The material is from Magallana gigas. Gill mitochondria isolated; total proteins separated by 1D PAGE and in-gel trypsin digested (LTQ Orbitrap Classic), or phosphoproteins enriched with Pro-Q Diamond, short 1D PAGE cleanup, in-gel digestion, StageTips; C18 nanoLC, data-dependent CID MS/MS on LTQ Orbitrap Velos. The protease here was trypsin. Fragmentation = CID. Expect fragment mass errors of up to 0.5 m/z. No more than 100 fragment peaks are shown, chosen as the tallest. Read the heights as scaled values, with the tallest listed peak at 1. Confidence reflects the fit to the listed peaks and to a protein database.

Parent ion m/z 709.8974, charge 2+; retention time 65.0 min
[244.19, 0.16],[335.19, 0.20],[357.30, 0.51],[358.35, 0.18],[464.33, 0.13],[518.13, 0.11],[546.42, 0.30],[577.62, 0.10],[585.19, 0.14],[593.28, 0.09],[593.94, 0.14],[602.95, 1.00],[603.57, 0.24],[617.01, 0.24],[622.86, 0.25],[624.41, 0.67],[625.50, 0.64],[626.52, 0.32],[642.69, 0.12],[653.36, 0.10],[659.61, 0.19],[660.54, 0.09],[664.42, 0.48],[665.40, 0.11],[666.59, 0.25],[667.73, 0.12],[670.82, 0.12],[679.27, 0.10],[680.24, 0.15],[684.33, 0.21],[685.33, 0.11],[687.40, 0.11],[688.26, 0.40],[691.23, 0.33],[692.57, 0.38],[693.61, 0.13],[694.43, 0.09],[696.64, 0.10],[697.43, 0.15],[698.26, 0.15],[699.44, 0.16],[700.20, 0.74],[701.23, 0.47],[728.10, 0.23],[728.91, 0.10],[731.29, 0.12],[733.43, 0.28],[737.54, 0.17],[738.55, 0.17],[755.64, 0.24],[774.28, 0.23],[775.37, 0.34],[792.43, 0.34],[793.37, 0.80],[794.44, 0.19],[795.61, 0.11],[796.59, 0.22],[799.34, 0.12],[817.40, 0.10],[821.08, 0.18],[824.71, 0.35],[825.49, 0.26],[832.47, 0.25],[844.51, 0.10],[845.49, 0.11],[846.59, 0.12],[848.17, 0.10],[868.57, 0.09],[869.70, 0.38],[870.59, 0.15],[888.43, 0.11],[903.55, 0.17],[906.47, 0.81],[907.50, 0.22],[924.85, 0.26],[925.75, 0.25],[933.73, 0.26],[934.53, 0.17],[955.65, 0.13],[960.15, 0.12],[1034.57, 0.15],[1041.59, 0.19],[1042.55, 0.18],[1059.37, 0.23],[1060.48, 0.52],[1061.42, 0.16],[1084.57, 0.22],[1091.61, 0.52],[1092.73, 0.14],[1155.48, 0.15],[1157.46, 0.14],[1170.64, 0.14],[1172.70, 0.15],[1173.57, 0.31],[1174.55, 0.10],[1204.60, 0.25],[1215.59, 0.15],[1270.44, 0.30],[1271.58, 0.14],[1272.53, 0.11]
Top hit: TLLGKLESLEMGK
Reliability: firm, 99%
Next best: n/a
Calculated monoisotopic mass: 1417.7851 Da
Precursor mass error: -3.4 ppm
Explained intensity: 28%
Assignments: 335.19 is y3+, 357.30 is a4+, 464.33 is y4+, 546.42 is y10++, 602.95 is y11++, 659.61 is y12++, 664.42 is y6+, 665.40 is y6+ M+1, 737.54 is b7-H2O+, 793.37 is y7+, 794.44 is y7+ M+1, 888.43 is y8-H2O+, 906.47 is y8+, 907.50 is y8+ M+1, 955.65 is b9+, 1034.57 is y9+, 1084.57 is b10+, 1091.61 is y10+, 1092.73 is y10+ M+1, 1204.60 is y11+